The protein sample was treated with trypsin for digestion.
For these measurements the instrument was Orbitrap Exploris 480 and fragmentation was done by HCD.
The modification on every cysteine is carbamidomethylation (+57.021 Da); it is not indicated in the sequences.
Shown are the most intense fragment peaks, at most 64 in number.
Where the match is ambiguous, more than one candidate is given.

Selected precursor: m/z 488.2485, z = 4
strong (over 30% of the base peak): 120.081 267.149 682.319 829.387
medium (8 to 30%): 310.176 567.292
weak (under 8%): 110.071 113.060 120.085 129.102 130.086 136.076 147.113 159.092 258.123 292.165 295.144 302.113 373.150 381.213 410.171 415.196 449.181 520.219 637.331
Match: unidentified
Measured neutral mass: 1948.965 Da